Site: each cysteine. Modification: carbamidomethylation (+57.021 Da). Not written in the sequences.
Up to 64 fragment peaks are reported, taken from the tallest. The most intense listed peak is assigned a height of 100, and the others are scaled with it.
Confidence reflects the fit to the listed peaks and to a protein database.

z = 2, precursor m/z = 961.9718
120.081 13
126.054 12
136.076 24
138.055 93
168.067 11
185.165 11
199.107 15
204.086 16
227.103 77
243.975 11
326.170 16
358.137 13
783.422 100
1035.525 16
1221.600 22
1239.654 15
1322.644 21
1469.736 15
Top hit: PEVQFTWYINNEQVR
Reliability: high
Mods: none; Explained intensity: 46%
Fragment ions: 120.081 is F immonium; 136.076 is Y immonium; 199.107 is a2; 227.103 is b2; 326.170 is b3; 358.137 is int(NNE); 1035.525 is y8; 1221.600 is y9; 1322.644 is y10; 1469.736 is y11

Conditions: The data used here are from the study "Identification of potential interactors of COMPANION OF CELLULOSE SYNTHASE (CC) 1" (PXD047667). The biological material was derived from Arabidopsis thaliana. The sample: material: seedlings; time: 10 days growth; medium: liquid half-strength Murashige and Skoog with 1% sucrose; extract: microsomal fraction, anti-GFP immunoprecipitation. Enzyme: trypsin. The instrument was Q Exactive HF, and the fragmentation method was HCD.